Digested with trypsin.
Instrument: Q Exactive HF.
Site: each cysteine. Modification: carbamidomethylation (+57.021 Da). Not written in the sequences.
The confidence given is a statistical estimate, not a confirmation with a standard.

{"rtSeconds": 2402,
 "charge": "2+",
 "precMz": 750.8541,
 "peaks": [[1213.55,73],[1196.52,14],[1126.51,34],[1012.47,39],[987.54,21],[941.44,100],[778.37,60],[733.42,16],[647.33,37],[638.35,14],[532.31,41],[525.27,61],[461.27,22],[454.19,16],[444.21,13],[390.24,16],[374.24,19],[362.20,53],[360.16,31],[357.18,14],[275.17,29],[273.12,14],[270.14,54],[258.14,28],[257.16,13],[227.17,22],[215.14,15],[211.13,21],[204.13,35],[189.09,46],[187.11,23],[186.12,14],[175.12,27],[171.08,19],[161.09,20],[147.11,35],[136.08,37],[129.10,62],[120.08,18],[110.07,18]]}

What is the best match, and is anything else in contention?
TSVSNAYMDASGIGK [99%]

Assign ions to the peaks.
m/z 147.11: y1 +K
m/z 204.13: y2 +G
m/z 374.24: y4 +GI
m/z 461.27: y5 +S
m/z 532.31: y6 +A
m/z 647.33: y7 +D
m/z 778.37: y8 +M
m/z 941.44: y9 +Y
m/z 1012.47: y10 +A
m/z 1126.51: y11 +N
m/z 1213.55: y12 +S
m/z 189.09: b2 +TS
m/z 129.10: y1-18
m/z 186.12: y2-18
m/z 187.11: y2-17
m/z 1196.52: y12-17
m/z 171.08: b2-18
m/z 270.14: b3-18
m/z 357.18: b4-18
m/z 161.09: a2
m/z 258.14: SGI internal
m/z 273.12: SNA internal
m/z 136.08: immonium Y

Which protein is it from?
Voltage-dependent calcium channel subunit alpha-2/delta-1-like (LOC116291448, A0A6P8HPB9, Actinia tenebrosa), residues 814 to 828; number of other genes with the same peptide: 1.

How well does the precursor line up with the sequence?
Error in ppm: +0.7 (calculated m/z 750.8536).